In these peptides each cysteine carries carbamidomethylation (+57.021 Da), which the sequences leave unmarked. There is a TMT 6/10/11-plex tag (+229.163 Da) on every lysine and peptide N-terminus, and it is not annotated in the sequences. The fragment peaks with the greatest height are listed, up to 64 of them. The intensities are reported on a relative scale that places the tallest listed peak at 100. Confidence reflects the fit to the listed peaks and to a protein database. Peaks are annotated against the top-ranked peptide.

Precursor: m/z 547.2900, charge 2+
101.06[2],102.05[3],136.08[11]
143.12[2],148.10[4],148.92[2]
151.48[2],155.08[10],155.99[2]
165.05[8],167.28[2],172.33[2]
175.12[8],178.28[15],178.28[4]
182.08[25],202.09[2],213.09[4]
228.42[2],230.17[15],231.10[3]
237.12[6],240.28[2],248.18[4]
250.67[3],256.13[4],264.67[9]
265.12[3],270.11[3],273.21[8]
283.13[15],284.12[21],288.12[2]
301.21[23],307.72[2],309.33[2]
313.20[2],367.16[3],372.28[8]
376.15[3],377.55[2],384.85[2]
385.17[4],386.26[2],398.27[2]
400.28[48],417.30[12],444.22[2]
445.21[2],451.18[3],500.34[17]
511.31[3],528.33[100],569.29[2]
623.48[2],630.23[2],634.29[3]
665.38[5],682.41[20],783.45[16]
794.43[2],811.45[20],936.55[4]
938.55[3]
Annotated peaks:
102.05  E immonium
136.08  Y immonium
155.08  int PG
182.08  y1
213.09  int ET-H2O
230.17  cleaved tag
231.10  int ET
265.12  y2-H2O
270.11  int GET-H2O
273.21  a1
283.13  y2
284.12  int PGE
288.12  int GET
301.21  b1
372.28  a2
385.17  int PGET
400.28  b2
451.18  y4-H2O
500.34  a3
511.31  b3-NH3
528.33  b3
665.38  b5-NH3
682.41  b5
783.45  a6
794.43  b6-NH3
811.45  b6
Peptide: AVQPGETY
Estimated probability: 99%
Formula: C46[13C]4H77N10[15N]O16
Share of listed intensity explained: 75%
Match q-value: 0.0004
Neutral mass: 1092.565 Da
Order taken from the database: P4-G5

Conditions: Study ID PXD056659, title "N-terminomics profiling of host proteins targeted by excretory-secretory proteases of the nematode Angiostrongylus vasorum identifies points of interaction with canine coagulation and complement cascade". Species listed for the study: Canis lupus familiaris and Angiostrongylus vasorum. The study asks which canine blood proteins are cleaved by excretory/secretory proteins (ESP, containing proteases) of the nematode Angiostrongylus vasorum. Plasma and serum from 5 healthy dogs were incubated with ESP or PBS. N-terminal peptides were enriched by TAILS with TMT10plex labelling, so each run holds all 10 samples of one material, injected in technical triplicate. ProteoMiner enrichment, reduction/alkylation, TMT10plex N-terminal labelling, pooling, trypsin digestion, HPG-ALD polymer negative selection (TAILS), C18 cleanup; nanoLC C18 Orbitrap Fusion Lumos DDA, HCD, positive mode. The digest was prepared with trypsin. The instrument in this experiment was Orbitrap Fusion Lumos; ions were fragmented by HCD.